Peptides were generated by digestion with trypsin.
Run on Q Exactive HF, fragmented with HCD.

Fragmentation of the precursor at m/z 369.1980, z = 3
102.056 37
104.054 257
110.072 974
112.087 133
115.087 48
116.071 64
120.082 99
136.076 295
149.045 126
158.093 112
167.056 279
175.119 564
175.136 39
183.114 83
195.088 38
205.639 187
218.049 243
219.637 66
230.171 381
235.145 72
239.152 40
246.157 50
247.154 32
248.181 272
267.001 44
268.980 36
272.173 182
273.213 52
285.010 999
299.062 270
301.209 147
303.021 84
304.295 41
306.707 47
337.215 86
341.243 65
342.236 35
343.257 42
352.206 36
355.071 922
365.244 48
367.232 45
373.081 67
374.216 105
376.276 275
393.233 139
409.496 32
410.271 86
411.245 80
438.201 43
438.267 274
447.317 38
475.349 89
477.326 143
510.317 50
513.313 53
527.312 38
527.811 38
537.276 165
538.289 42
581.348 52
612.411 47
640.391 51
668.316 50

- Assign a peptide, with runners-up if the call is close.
  [TMT6plex]-AHMYQAR 0.99

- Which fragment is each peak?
  Imm-M (104.054); Imm-H (110.072); Imm-R-NH3 (112.087); Imm-Y (136.076); y1-NH3 (158.093); y1 (175.119); b2(2+) (219.637); intact tag (230.171); y2 (246.157); a1 (273.213); b1 (301.209); y3 (374.216); a2 (410.271); b2 (438.267); y4 (537.276); y5 (668.316)

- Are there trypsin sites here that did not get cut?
  No, none.

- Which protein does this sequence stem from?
  Otoferlin (Otof, Q9ERC5), residues 979 to 985 (other genes whose proteins hold it: 3).

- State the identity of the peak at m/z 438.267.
  Peak at m/z 438.267, assigned b2: the first 2 residues (AH), charge 1+.